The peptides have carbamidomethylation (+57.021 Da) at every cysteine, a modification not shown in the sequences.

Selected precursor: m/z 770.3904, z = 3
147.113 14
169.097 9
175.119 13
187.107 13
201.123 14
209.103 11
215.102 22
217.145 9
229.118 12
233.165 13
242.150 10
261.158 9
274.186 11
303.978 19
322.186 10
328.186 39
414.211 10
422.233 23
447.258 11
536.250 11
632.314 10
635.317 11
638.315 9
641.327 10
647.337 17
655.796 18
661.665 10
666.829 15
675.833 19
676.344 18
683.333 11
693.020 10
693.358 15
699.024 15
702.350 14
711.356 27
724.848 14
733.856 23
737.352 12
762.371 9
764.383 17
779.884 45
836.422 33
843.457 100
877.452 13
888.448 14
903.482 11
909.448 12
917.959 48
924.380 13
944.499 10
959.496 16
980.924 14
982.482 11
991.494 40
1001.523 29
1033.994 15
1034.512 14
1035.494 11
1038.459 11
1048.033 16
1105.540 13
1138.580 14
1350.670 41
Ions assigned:
* 175.119 = y1
* 647.337 = y5
* 843.457 = y7
* 422.233 = y7(2+)
* 944.499 = y8
* 1001.523 = y9
* 1138.580 = y10
* 1350.670 = y12
* 675.833 = y12(2+)
* 711.356 = y13(2+)
* 779.884 = y14(2+)
* 836.422 = y15(2+)
* 917.959 = y16(2+)
* 991.494 = y17(2+)
* 1048.033 = y18(2+)
* 699.024 = y18(3+)
* 1105.540 = y19(2+)
* 215.102 = b2
* 328.186 = b3
* 638.315 = b5
* 888.448 = b7
* 959.496 = b8
* 683.333 = b12(2+)
* 733.856 = b13(2+)
* 666.829 = y12-18(2+)
* 702.350 = y13-18(2+)
* 909.448 = y16-17(2+)
* 982.482 = y17-18(2+)
* 724.848 = b13-18(2+)
* 187.107 = a2
* 764.383 = precursor-18(3+)
* 169.097 = internal AP
* 201.123 = internal DL-28
* 209.103 = internal HA
* 229.118 = internal DL
* 233.165 = internal LF-28
* 261.158 = internal LF
* 322.186 = internal LHA
* 414.211 = internal YLH
Candidate sequences:
1) VDLFYLHAPDHGTPVEETLR, 99%
Chemical formula: C105H157N27O32 | Calculated monoisotopic mass: 2308.1488 Da | Bonds covered: 14 of 19 | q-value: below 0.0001 | Protein match: Aldo-keto reductase family 7 member A2 (AKR7A2, A0AAA9S338) | Observed mass: 2308.149 Da

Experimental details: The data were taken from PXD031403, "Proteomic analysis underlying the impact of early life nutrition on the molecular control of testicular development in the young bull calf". Taxonomy: Bos taurus. Digestion protease: trypsin. Precursors were fragmented using HCD; instrument: Q Exactive.